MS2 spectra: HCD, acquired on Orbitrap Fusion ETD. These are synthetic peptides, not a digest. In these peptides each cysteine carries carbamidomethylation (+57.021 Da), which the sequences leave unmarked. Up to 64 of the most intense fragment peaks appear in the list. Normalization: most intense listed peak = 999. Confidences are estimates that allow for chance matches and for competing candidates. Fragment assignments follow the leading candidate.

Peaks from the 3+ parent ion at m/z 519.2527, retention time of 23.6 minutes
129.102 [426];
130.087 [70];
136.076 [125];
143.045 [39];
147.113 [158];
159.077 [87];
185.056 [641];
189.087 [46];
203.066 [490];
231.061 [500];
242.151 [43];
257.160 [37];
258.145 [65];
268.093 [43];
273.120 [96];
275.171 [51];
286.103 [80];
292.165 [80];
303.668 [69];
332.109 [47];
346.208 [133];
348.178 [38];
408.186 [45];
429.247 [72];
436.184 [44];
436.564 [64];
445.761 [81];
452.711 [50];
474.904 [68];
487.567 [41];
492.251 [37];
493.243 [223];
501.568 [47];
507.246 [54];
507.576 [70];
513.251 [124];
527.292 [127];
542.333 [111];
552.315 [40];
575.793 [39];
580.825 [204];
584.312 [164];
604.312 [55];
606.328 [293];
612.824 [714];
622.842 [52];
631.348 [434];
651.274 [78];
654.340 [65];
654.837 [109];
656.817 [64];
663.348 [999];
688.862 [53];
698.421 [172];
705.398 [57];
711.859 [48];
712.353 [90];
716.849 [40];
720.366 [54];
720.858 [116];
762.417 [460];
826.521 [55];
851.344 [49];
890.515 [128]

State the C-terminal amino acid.
K = lysine.

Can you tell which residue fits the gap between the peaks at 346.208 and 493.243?
Spacing 147.035 -> methionine (M) with oxidation, residue mass 147.035.

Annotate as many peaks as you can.
y1 +K = 147.113, y2 +Q = 275.171, y3 +A = 346.208, y4 +M(+15.99) = 493.243, y5 +L = 606.328, y5²⁺ = 303.668, y6 +V = 705.398, y7 +G = 762.417, y8 +K = 890.515, y8²⁺ = 445.761, y9²⁺ +Y = 527.292, y10²⁺ +N = 584.312, y11²⁺ +G = 612.824, y12²⁺ +T = 663.348, y13²⁺ +D = 720.858, b2 +DD = 231.061, b3 +T = 332.109, y1-H2O = 129.102, y1-NH3 = 130.087, y2-H2O = 257.160, y2-NH3 = 258.145, y4-CH4SO = 429.247, y5-CH4SO = 542.333, y7-CH4SO = 698.421, y8-CH4SO = 826.521, y10-CH4SO²⁺ = 552.315, y11-CH4SO²⁺ = 580.825, y11-NH3²⁺ = 604.312, y12-CH4SO²⁺ = 631.348, y12-H2O²⁺ = 654.340, y12-NH3²⁺ = 654.837, y13-CH4SO²⁺ = 688.862, y13-H2O²⁺ = 711.859, y13-NH3²⁺ = 712.353, a2 = 203.066, precursor-H2O³⁺ = 513.251, internal TG = 159.077, internal TGN = 273.120, internal YK = 292.165, internal TGNY = 436.184, immonium Y = 136.076

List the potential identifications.
DDTGNYKGVLM(+15.99)AQK
Confidence: very high, 99%

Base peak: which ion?
Ion y12²⁺ is the peak at m/z 663.348: the last 12 residues (TGNYKGVLMAQK), charge 2+.